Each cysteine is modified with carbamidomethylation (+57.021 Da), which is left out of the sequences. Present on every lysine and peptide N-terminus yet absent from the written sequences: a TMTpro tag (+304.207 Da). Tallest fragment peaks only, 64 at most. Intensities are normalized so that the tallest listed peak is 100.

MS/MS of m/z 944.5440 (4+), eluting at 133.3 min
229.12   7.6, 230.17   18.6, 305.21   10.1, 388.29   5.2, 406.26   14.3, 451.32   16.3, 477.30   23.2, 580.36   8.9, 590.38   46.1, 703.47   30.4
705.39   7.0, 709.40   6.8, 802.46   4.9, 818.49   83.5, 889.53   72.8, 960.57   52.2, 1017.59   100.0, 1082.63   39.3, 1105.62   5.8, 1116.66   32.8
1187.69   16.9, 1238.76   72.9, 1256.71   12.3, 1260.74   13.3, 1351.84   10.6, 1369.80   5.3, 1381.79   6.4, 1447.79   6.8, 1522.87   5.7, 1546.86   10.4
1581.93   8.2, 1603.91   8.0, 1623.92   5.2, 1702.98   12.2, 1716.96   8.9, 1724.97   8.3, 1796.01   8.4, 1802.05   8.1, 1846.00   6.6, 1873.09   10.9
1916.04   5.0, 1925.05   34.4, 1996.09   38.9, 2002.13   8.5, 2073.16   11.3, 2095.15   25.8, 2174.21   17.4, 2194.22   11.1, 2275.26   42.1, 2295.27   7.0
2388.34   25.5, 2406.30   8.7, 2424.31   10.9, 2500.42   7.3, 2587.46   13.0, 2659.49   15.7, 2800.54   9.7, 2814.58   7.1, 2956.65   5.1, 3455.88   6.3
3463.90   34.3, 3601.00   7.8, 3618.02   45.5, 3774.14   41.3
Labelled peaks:
229.12	int. LD
305.21	tag ion
406.26	b1
451.32	y1
477.30	b2
580.36	y2
590.38	b3
703.47	b4
709.40	y3
818.49	b5
889.53	b6
960.57	b7
1017.59	b8
1116.66	b9
1187.69	b10
1238.76	y5
1256.71	b11-H2O
1351.84	y6
1369.80	b12-H2O
1581.93	y8
1702.98	b15
1925.05	b17
1996.09	b18
2002.13	y12
2073.16	y13
2095.15	b19
2174.21	y14
2194.22	b20
2275.26	y15
2295.27	b21
2388.34	y16
2406.30	b22-H2O
2424.31	b22
2659.49	y19
Assignment: TALLDAAGVASLLTTAEAVVTEIPKEEK with a sodium ion in place of a proton (+21.982 Da) (unlocalised)
Assignment confidence: 90%
Next best: none
From protein: 60 kDa heat shock protein, mitochondrial (Hspd1, P63038)
Position in protein: 527-554
Protein's organism: Mus musculus
Observed mass: 3774.147 Da

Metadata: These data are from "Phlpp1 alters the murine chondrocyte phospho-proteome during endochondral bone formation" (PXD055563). The sample was obtained from Mus musculus. Recorded for this sample: material: chondrocytes; extract: total protein (unenriched); fraction: 02. Protease for the digest: trypsin. Source instrument: Orbitrap Fusion Lumos.